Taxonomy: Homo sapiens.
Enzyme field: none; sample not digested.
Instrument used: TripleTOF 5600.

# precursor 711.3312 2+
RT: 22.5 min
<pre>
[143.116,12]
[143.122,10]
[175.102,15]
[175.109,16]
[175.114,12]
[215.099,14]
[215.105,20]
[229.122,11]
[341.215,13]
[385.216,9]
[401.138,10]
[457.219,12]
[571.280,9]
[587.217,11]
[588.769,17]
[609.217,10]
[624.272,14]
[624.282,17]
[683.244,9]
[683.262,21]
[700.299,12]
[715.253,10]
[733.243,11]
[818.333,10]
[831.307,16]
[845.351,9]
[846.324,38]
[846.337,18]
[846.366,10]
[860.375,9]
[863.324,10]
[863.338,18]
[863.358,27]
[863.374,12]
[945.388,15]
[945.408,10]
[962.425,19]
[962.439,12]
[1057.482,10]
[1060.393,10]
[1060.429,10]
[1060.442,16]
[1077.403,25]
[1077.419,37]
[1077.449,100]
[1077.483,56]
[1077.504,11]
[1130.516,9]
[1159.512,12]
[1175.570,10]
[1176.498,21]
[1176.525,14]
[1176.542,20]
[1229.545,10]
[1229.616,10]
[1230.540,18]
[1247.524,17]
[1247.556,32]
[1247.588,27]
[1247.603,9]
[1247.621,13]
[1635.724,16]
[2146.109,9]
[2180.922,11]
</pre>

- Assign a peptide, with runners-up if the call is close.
  IDADNNGYVDVAVG
Est. probability: 99%

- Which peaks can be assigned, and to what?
  175.109 is y2; 229.122 is b2; 683.262 is b7-NH3; 700.299 is b7; 845.351 is b8-H2O; 846.324 is b8-NH3; 863.358 is b8; 945.388 is b9-NH3; 962.425 is b9; 1060.429 is b10-NH3; 1077.449 is b10; 1159.512 is b11-NH3; 1176.525 is b11; 1229.545 is b12-H2O; 1230.540 is b12-NH3; 1247.556 is b12